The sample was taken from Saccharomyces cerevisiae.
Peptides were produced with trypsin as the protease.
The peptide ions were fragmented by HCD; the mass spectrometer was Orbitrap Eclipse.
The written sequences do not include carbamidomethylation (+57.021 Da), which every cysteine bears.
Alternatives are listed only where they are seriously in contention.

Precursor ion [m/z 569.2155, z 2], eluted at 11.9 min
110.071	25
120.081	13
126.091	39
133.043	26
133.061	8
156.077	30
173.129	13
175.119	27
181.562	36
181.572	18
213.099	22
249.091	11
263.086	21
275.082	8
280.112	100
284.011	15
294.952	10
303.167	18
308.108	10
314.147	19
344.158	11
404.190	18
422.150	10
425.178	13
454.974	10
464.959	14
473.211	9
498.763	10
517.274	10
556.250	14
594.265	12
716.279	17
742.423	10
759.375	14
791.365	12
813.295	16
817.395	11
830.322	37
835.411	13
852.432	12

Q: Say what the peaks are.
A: 156.08 y1 +H, 213.10 y2 +G, 314.15 y3 +T, 556.25 y5 +NQ, 716.28 y6 +C, 830.32 y7 +N, 308.11 b2 +CF, 422.15 b3 +N, 425.18 y4-NH3, 813.30 y7-NH3, 133.04 a1, 280.11 a2, 275.08 internal-NC, 344.16 internal-NQT, 110.07 immonium H, 120.08 immonium F

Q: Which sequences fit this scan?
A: CFNCNQTGH
Conf.: 99%

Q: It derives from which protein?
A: Zinc finger protein GIS2 (GIS2, P53849), residues 67 to 75.

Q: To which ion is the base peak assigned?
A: The peak at m/z 280.112 is a2: the first 2 residues (CF), charge 1+, minus CO.

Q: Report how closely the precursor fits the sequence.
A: Error +3.2 ppm vs. calculated m/z 569.2137.

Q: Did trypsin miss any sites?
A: Missed cleavages: none.